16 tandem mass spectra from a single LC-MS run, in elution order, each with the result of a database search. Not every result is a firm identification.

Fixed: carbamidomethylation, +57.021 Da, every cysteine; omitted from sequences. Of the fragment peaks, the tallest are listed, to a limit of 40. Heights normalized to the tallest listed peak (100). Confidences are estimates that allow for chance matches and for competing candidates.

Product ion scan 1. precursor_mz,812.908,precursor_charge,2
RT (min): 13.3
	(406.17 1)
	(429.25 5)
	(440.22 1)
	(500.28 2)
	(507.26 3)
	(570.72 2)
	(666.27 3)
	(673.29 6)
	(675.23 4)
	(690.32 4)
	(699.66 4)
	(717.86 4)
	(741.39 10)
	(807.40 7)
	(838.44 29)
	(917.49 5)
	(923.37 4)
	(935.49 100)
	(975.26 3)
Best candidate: GQAGYNVPPPGSAPNAK
Confidence in the match: fairly high, 90%
PTMs: none
Monoisotopic mass: 1623.8005 Da
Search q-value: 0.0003
Protein match: J domain-containing protein (CHLRE_04g213985v5, A0A2K3DT94)
Measured neutral mass: 1623.801 Da
Peaks accounted for: 406.17 is AGYN internal, 429.25 is y4, 500.28 is y5, 507.26 is PPPGSA internal, 673.29 is b7-NH3, 690.32 is b7, 741.39 is y8, 838.44 is y9, 917.49 is y10-H2O, 935.49 is y10

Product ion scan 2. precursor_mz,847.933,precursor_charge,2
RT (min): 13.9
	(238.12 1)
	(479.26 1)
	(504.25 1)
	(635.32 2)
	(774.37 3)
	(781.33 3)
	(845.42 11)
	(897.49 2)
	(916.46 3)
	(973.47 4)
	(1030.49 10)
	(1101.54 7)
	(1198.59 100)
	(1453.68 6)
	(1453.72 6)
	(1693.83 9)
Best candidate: GLAPSAPAGGAAGGGVAGGSGR
Confidence in the match: fairly high, 90%
PTMs: none
Monoisotopic mass: 1693.8496 Da
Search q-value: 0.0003
Protein match: Nuclear pore protein (CHLRE_17g717800v5, A0A2K3CQ27)
Measured neutral mass: 1693.851 Da
Peaks accounted for: 479.26 is b6-H2O, 504.25 is y6, 635.32 is y17(2+), 774.37 is y10, 845.42 is y11, 916.46 is y12, 973.47 is y13, 1030.49 is y14, 1101.54 is y15, 1198.59 is y16, 1453.72 is y19

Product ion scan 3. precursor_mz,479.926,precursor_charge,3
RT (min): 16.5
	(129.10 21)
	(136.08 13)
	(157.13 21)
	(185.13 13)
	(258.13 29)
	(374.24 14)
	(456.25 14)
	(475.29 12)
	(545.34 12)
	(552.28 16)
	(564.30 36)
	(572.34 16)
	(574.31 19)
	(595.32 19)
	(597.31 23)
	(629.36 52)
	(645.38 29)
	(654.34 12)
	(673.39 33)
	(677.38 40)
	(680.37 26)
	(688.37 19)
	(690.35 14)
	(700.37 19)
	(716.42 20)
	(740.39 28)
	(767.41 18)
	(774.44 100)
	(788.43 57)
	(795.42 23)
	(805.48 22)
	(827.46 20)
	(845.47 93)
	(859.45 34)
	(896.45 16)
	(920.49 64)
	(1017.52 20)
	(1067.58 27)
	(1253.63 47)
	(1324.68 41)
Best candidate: LAGEFDKLSTTQK
Confidence in the match: high, 99%
PTMs: none
Monoisotopic mass: 1436.7511 Da
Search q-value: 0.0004
Protein match: Methyltransferase (CHLRE_12g500500v5, A0A2K3D3B1)
Measured neutral mass: 1436.756 Da
Peaks accounted for: 129.10 is y1-H2O, 157.13 is a2, 185.13 is b2, 564.30 is y5, 654.34 is y12-NH3(2+), 677.38 is y6, 805.48 is y7, 920.49 is y8, 1067.58 is y9, 1253.63 is y11, 1324.68 is y12

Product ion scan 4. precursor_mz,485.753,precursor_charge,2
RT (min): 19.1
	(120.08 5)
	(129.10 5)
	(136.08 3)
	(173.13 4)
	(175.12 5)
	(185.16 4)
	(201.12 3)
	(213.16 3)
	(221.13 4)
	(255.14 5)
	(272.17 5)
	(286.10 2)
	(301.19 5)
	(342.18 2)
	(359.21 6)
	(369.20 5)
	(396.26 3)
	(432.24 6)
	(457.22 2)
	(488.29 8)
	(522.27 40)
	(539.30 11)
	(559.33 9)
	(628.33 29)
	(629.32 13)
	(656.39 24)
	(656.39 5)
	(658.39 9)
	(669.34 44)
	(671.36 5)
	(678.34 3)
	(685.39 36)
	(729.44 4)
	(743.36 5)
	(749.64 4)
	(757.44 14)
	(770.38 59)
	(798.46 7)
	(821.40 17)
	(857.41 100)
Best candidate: ISTFYSPR
Confidence in the match: high, 99%
PTMs: none
Monoisotopic mass: 969.4920 Da
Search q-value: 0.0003
Measured neutral mass: 969.491 Da
Peaks accounted for: 120.08 is Imm-F, 136.08 is Imm-Y, 173.13 is a2, 175.12 is y1, 201.12 is b2, 255.14 is y2-NH3, 272.17 is y2, 342.18 is y3-NH3, 359.21 is y3, 522.27 is y4, 669.34 is y5, 770.38 is y6, 857.41 is y7

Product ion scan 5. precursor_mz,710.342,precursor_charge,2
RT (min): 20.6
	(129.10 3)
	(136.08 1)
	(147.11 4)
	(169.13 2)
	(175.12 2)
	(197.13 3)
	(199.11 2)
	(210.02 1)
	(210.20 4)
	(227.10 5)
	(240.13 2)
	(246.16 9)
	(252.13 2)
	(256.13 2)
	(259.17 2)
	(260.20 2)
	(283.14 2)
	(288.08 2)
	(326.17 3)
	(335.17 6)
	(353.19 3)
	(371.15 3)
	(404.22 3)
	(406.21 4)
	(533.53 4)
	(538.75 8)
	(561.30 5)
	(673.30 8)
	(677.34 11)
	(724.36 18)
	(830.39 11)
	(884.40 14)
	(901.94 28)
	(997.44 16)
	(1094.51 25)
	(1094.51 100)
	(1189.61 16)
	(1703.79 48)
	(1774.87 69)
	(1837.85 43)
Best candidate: VPEPGTDYSLDAR
Confidence in the match: high, 99%
PTMs: none
Monoisotopic mass: 1418.6678 Da
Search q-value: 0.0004
Protein match: Uncharacterized protein (CHLRE_11g477850v5, A0A2K3D8G2)
Measured neutral mass: 1418.669 Da
Peaks accounted for: 136.08 is Imm-Y, 169.13 is a2, 175.12 is y1, 197.13 is b2, 246.16 is y2, 256.13 is PGT internal, 326.17 is b3, 371.15 is PGTD internal, 538.75 is y10-H2O(2+), 561.30 is y5, 724.36 is y6, 1094.51 is y10

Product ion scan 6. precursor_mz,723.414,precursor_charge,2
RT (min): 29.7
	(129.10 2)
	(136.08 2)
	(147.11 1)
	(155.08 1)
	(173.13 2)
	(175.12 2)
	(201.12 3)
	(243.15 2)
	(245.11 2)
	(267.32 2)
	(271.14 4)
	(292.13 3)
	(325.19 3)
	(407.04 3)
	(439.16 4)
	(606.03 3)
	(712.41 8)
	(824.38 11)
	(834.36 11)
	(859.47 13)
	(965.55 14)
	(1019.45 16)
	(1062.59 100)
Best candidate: GGGVLPGPVAPAQVAR
Confidence in the match: fairly high, 90%
PTMs: none
Monoisotopic mass: 1444.8150 Da
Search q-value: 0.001
Protein match: Sphingomyelin phosphodiesterase 4 (CHLRE_06g278126v5, A0A2K3DNY6)
Measured neutral mass: 1444.813 Da
Peaks accounted for: 155.08 is PG internal, 175.12 is y1, 243.15 is a4, 271.14 is b4, 325.19 is GPVA internal, 712.41 is y7, 965.55 is y10, 1062.59 is y11

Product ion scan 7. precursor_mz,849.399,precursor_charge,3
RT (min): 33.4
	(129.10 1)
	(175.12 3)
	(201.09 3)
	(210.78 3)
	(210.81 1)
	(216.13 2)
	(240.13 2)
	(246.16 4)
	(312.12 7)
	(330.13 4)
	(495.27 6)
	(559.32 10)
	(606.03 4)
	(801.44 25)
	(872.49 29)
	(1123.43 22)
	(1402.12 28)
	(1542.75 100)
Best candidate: EAEAEASTSKPSGDGDAAALEALEAR
Confidence in the match: fairly high, 90%
PTMs: none
Monoisotopic mass: 2545.1780 Da
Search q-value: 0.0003
Protein match: Uncharacterized protein (CHLRE_02g105650v5, A0A2K3E2M0)
Measured neutral mass: 2545.175 Da
Peaks accounted for: 175.12 is y1, 201.09 is b2, 216.13 is SK internal, 246.16 is y2, 312.12 is b3-H2O, 330.13 is b3, 559.32 is y5, 801.44 is y7, 872.49 is y8, 1542.75 is y16

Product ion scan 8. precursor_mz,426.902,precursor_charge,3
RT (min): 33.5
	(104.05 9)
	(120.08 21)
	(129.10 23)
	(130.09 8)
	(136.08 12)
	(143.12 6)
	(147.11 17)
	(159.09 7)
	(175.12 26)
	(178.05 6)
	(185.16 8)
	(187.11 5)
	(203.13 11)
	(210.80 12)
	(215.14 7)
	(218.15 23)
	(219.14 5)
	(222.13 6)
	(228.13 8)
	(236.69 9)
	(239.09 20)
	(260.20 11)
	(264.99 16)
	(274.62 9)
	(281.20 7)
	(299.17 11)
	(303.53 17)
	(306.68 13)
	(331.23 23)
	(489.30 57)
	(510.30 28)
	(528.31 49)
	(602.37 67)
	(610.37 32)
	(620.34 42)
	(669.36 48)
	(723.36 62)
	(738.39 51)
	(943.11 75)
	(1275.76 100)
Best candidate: KGVAATMMSALAK
Confidence in the match: high, 99%
PTMs: none
Monoisotopic mass: 1277.6836 Da
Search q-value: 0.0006
Protein match: ACT domain-containing protein (CHLRE_18g749447v5, A0A2K3CNJ5)
Measured neutral mass: 1277.684 Da
Peaks accounted for: 104.05 is Imm-M, 129.10 is y1-H2O, 130.09 is y1-NH3, 147.11 is y1, 218.15 is y2, 228.13 is GVA internal, 299.17 is GVAA internal, 331.23 is y3, 489.30 is y5, 510.30 is b6-H2O, 528.31 is b6, 620.34 is y6

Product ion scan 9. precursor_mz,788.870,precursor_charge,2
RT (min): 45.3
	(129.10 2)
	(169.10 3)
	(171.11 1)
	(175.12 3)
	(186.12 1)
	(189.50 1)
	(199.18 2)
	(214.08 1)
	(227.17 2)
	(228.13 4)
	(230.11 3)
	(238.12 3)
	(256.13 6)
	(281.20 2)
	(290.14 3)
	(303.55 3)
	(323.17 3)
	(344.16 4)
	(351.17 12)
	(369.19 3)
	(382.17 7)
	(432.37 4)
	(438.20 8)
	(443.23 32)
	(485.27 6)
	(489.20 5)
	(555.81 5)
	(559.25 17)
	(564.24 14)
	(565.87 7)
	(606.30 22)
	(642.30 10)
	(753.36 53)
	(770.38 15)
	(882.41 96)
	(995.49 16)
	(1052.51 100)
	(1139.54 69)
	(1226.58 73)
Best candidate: (-17.03)-QAPASSGIEFYGPNR
Confidence in the match: high, 99%
PTMs: cyclisation to pyroglutamate on the N-terminus
Monoisotopic mass: 1575.7318 Da
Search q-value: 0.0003
Protein match: Chlorophyll a-b binding protein, chloroplastic (LhcII-1.3, Q93WL4)
Measured neutral mass: 1575.725 Da
Peaks accounted for: 169.10 is AP internal, 171.11 is GI internal, 175.12 is y1, 238.12 is PAS-H2O internal, 256.13 is PAS internal, 323.17 is a4, 351.17 is b4, 369.19 is y3-NH3, 438.20 is b5, 443.23 is y4, 564.24 is b7-H2O, 606.30 is y5, 753.36 is y6, 882.41 is y7, 995.49 is y8, 1052.51 is y9, 1139.54 is y10, 1226.58 is y11

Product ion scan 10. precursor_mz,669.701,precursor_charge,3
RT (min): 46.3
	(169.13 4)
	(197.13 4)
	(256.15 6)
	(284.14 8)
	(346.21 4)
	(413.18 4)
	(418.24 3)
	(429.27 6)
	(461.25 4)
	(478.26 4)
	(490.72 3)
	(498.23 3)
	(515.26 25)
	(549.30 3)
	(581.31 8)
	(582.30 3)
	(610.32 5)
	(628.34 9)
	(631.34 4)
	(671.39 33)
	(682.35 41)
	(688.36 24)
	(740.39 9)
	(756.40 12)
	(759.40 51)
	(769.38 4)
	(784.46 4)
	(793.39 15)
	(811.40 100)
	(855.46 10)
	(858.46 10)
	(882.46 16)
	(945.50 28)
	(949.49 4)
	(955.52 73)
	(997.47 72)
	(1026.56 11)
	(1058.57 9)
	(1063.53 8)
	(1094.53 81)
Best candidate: AELQLAGGAAVAPVAGGVEAAGK
Confidence in the match: fairly high, 90%
PTMs: none
Monoisotopic mass: 2006.0797 Da
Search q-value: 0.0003
Protein match: 5-methyltetrahydropteroyltriglutamate--homocysteine S-methyltransferase (CHLRE_03g180750v5, A8JH37)
Measured neutral mass: 2006.081 Da
Peaks accounted for: 346.21 is y4, 478.26 is y11(2+), 631.34 is y7, 688.36 is y8, 740.39 is b8, 759.40 is y9, 858.46 is y10, 882.46 is b10, 955.52 is y11, 1026.56 is y12

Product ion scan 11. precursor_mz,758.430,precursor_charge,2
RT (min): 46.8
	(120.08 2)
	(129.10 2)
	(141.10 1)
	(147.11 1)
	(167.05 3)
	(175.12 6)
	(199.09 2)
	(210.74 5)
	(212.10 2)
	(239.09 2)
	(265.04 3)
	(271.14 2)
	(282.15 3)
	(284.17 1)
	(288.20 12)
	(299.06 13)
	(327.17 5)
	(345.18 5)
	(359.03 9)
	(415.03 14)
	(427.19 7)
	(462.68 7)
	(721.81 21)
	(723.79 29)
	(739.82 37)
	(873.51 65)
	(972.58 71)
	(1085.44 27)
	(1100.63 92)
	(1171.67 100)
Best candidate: ASSVAQVLNTLKER
Confidence in the match: fairly high, 90%
PTMs: none
Monoisotopic mass: 1514.8417 Da
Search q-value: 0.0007
Protein match: ATP synthase subunit alpha, chloroplastic (atpA, P26526)
Measured neutral mass: 1514.845 Da
Peaks accounted for: 175.12 is y1, 327.17 is b4-H2O, 345.18 is b4, 873.51 is y7, 972.58 is y8, 1100.63 is y9, 1171.67 is y10

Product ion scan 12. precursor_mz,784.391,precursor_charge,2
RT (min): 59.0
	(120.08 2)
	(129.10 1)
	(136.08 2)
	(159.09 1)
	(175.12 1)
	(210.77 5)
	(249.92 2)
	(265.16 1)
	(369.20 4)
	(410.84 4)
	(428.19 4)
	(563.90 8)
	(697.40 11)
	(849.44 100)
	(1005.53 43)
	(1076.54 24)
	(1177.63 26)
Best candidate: EGGFTAGVPLDTFTR
Confidence in the match: fairly high, 90%
PTMs: none
Monoisotopic mass: 1566.7678 Da
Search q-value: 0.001
Measured neutral mass: 1566.767 Da
Peaks accounted for: 120.08 is Imm-F, 175.12 is y1, 849.44 is y7, 1005.53 is y9, 1177.63 is y11

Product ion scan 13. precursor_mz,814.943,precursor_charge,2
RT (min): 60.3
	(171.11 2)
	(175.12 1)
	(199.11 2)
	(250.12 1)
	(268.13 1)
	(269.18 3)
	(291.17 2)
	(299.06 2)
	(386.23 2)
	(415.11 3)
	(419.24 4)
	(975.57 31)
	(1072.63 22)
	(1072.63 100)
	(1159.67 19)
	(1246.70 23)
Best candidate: (+42.01)-AAPTSSPPALFKPFR
Confidence in the match: fairly high, 90%
PTMs: acetylation on the N-terminus
Monoisotopic mass: 1627.8722 Da
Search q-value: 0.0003
Protein match: Small-subunit processome Utp21 domain-containing protein (CHLRE_10g466250v5, A0A2K3DCA0)
Measured neutral mass: 1627.871 Da
Peaks accounted for: 171.11 is PT-CO internal, 175.12 is y1, 199.11 is PT internal, 419.24 is y3, 975.57 is y8, 1072.63 is y9, 1159.67 is y10, 1246.70 is y11

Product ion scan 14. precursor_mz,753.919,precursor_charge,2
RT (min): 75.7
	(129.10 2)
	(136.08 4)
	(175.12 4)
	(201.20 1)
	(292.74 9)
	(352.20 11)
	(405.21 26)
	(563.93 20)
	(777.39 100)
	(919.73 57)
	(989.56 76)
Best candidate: LYQLLVPEAFASR
Confidence in the match: fairly high, 90%
PTMs: none
Monoisotopic mass: 1505.8242 Da
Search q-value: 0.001
Protein match: CCAAT-binding factor domain-containing protein (CHLRE_01g068377v5, A0A2K3E8I4)
Measured neutral mass: 1505.823 Da
Peaks accounted for: 136.08 is Imm-Y, 175.12 is y1, 405.21 is b3, 777.39 is y7, 989.56 is y9

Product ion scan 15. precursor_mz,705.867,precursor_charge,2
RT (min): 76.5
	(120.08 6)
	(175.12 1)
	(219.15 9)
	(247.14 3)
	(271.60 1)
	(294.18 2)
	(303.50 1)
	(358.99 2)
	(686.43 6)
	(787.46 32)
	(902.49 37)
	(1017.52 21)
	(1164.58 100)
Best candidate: FVFDDTGLEVLR
Confidence in the match: high, 99%
PTMs: none
Monoisotopic mass: 1409.7191 Da
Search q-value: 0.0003
Protein match: DUF3119 family protein (CHLRE_07g323600v5, A8I7F2)
Measured neutral mass: 1409.719 Da
Peaks accounted for: 120.08 is Imm-F, 175.12 is y1, 219.15 is a2, 247.14 is b2, 686.43 is y6, 787.46 is y7, 902.49 is y8, 1017.52 is y9, 1164.58 is y10

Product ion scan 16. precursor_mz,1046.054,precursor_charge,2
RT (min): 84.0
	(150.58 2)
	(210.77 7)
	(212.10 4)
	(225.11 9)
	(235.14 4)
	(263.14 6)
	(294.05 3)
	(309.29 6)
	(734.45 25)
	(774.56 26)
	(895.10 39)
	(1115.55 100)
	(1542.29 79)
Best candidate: VYLPNIYIPEGEGDALSLK
Confidence in the match: low, 60%
Measured neutral mass: 2090.093 Da
Peaks accounted for: 235.14 is a2, 263.14 is b2, 1115.55 is y11

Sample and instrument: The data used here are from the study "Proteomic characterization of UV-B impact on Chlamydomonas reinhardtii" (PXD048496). Sample species: Chlamydomonas reinhardtii. Sample conditions: material: cells, membrane-enriched pellet; treatment: control (UV-B blocked); time: 16 h; medium: High Salt Medium. Proteins were digested with trypsin. The mass spectrometer used for acquisition was Q Exactive HF.